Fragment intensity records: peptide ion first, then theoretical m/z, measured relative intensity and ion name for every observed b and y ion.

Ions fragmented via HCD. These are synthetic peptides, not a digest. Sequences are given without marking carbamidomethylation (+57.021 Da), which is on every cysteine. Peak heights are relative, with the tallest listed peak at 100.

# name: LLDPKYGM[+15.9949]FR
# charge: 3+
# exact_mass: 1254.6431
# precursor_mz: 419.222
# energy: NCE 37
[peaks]
175.119 <19> <y1>
227.175 <13> <b2>
322.187 <9> <y2>
342.202 <5> <b3>
409.205 <25> <y6 2+>
457.731 <37> <y7 2+>
469.223 <3> <y3>
515.245 <1> <y8 2+>
526.244 <40> <y4>
689.308 <100> <y5>
817.403 <24> <y6>
914.455 <4> <y7>
//

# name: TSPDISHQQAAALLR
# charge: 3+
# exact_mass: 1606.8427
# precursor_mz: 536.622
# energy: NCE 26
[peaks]
175.119 <1> <y1>
189.087 <17> <b2>
288.203 <1> <y2>
401.287 <1> <y3>
435.761 <1> <y8 2+>
472.324 <3> <y4>
504.291 <2> <y9 2+>
514.251 <1> <b5>
543.361 <4> <y5>
547.807 <6> <y10 2+>
604.349 <8> <y11 2+>
614.398 <4> <y6>
661.862 <11> <y12 2+>
710.389 <100> <y13 2+>
742.457 <3> <y7>
753.905 <3> <y14 2+>
870.516 <2> <y8>
1007.574 <1> <y9>
1094.607 <1> <y10>
//

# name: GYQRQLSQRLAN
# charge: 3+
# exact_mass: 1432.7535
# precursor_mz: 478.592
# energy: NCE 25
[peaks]
133.061 <24> <y1>
204.098 <4> <y2>
221.092 <14> <b2>
253.130 <1> <b4 2+>
301.174 <1> <y5 2+>
317.159 <6> <b5 2+>
344.690 <4> <y6 2+>
349.151 <1> <b3>
373.701 <8> <b6 2+>
401.233 <1> <y7 2+>
417.217 <5> <b7 2+>
465.262 <1> <y8 2+>
473.283 <6> <y4>
481.246 <1> <b8 2+>
505.252 <3> <b4>
543.312 <20> <y9 2+>
559.297 <7> <b9 2+>
601.342 <19> <y5>
607.342 <100> <y10 2+>
615.839 <8> <b10 2+>
633.310 <9> <b5>
651.357 <36> <b11 2+>
688.374 <29> <y6>
688.873 <1> <y11 2+>
746.394 <3> <b6>
801.458 <3> <y7>
833.426 <1> <b7>
929.516 <1> <y8>
//

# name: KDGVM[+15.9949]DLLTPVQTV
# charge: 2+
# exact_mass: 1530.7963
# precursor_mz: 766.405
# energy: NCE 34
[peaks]
118.086 <67> <y1>
219.134 <100> <y2>
244.129 <15> <b2>
347.193 <27> <y3>
543.314 <44> <y5>
547.254 <12> <b5>
644.361 <12> <y6>
775.365 <19> <b7>
888.450 <37> <b8>
989.497 <88> <b9>
1185.618 <33> <b11>
//

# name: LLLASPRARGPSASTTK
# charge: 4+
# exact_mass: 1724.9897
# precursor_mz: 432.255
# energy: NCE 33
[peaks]
147.113 <14> <y1>
227.175 <9> <b2>
248.160 <5> <y2>
340.259 <1> <b3>
349.208 <1> <y3>
410.230 <1> <y12 3+>
436.240 <1> <y4>
439.241 <2> <y13 3+>
462.920 <13> <y14 3+>
488.265 <1> <y10 2+>
500.614 <100> <y15 3+>
507.277 <1> <y5>
538.309 <42> <y16 3+>
594.309 <1> <y6>
614.841 <1> <y12 2+>
658.357 <2> <y13 2+>
691.362 <1> <y7>
693.876 <7> <y14 2+>
748.384 <1> <y8>
750.418 <3> <y15 2+>
//

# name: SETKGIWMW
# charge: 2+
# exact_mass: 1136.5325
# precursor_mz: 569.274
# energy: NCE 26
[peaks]
205.097 <100> <y1>
217.082 <16> <b2>
318.130 <6> <b3>
336.138 <26> <y2>
401.708 <4> <b7 2+>
503.246 <20> <b5>
522.217 <4> <y3>
616.330 <24> <b6>
802.409 <42> <b7>
820.417 <6> <y6>
921.465 <24> <y7>
933.450 <68> <b8>
//

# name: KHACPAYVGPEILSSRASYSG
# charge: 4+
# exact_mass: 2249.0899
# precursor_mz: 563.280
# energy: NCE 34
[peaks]
163.071 <59> <y2>
266.161 <4> <b2>
326.135 <5> <y3>
333.163 <15> <b6 2+>
337.198 <7> <b3>
414.695 <25> <b7 2+>
464.229 <10> <b8 2+>
464.230 <10> <y9 2+>
492.740 <27> <b9 2+>
497.229 <15> <b4>
541.266 <12> <b10 2+>
605.787 <48> <b11 2+>
640.305 <6> <y6>
662.329 <19> <b12 2+>
662.331 <19> <y13 2+>
665.319 <25> <b6>
727.337 <21> <y7>
814.369 <100> <y8>
828.382 <31> <b7>
927.451 <75> <b8>
927.453 <75> <y9>
962.989 <10> <b18 2+>
984.472 <31> <b9>
//

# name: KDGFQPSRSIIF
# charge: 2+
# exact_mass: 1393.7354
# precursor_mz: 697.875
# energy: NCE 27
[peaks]
166.086 <6> <y1>
244.129 <13> <b2>
279.170 <11> <y2>
301.151 <2> <b3>
448.219 <5> <b4>
458.735 <1> <b8 2+>
502.251 <6> <b9 2+>
558.793 <52> <b10 2+>
576.278 <15> <b5>
615.336 <100> <b11 2+>
635.388 <1> <y5>
673.330 <1> <b6>
722.420 <3> <y6>
760.362 <1> <b7>
819.472 <71> <y7>
916.464 <2> <b8>
947.531 <18> <y8>
1003.496 <2> <b9>
1094.599 <4> <y9>
1116.580 <13> <b10>
1151.621 <23> <y10>
1229.664 <4> <b11>
1266.648 <28> <y11>
//

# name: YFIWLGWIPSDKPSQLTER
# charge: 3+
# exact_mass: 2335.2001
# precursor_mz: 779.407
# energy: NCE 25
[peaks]
175.119 <2> <y1>
311.139 <55> <b2>
405.209 <1> <y3>
415.722 <1> <y7 2+>
424.223 <21> <b3>
479.769 <2> <y8 2+>
580.799 <1> <y10 2+>
610.302 <15> <b4>
629.325 <48> <y11 2+>
685.867 <14> <y12 2+>
723.386 <13> <b5>
778.907 <15> <y13 2+>
780.408 <29> <b6>
807.418 <100> <y14 2+>
830.437 <7> <y7>
863.960 <52> <y15 2+>
956.999 <64> <y16 2+>
966.487 <5> <b7>
966.506 <5> <b16 2+>
1013.541 <37> <y17 2+>
1073.559 <1> <y9>
1079.571 <2> <b8>
1087.076 <3> <y18 2+>
1160.591 <1> <y10>
1257.643 <16> <y11>
1370.727 <1> <y12>
//